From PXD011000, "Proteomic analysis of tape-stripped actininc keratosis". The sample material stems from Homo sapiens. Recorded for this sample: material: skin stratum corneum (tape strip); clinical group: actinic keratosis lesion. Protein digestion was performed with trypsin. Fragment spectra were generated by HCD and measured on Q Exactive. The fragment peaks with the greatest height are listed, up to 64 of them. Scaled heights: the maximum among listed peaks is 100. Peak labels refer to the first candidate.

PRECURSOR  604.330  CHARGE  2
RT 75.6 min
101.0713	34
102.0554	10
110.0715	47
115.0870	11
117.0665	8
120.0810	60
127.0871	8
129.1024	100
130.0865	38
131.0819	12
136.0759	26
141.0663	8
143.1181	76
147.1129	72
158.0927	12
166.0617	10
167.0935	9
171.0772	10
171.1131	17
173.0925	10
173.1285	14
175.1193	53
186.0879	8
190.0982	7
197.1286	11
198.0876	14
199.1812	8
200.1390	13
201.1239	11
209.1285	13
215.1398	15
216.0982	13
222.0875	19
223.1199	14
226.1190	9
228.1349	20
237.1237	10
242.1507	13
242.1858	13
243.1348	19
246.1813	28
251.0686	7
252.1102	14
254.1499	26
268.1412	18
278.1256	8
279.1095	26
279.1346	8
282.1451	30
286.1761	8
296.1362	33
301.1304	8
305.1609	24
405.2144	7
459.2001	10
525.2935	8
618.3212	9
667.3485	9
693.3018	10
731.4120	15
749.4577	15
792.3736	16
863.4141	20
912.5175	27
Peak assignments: y1 +K 147.1129 | y2 +V 246.1813 | y7 749.4577 | y8 +Y 912.5175 | y9(2+) +H 525.2935 | b2 +[+57.0215]-TH 296.1362 | b3 +Y 459.2001 | b5 +YA 693.3018 | b6 +V 792.3736 | b7 +A 863.4141 | y1-H2O 129.1024 | y1-NH3 130.0865 | b2-H2O 278.1256 | a1 131.0819 | a2 268.1412 | int AVA 242.1507 | int YAVA 405.2144 | imm H 110.0715 | imm Y 136.0759
Rank 1: [+57.0215]-THYYAVAVVK
Estimated confidence: moderate, 75%
Not ruled out: TH[+57.0215]YYAVAVVK, very low, 5%
Precursor neutral mass: 1206.645 Da